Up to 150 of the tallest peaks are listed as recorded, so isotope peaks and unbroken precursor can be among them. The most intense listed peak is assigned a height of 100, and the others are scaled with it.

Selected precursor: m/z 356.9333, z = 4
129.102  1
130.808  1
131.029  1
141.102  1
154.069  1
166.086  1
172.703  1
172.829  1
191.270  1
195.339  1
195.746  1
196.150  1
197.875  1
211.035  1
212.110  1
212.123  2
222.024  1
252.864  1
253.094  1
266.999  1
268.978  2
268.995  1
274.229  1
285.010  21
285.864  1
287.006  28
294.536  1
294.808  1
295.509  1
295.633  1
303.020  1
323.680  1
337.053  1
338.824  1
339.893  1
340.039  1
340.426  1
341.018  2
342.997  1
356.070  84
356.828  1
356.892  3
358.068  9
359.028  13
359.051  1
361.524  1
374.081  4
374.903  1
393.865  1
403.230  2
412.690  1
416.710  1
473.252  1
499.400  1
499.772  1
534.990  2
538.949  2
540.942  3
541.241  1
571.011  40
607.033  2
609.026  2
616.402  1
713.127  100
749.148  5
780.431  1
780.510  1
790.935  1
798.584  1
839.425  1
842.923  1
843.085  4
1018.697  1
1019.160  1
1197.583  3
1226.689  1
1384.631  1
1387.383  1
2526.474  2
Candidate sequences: {"NIDHLGEDKLRD": "60%"}
Observed mass: 1423.704 Da
Peak labels: 403.230 y3 | 323.680 y5++ | 416.710 y7++ | 473.252 y8++ | 361.524 y9+++ | 1197.583 y10

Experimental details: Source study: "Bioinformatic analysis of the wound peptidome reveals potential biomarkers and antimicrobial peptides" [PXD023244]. The sample comes from Homo sapiens. No protease step here; the peptides were measured undigested.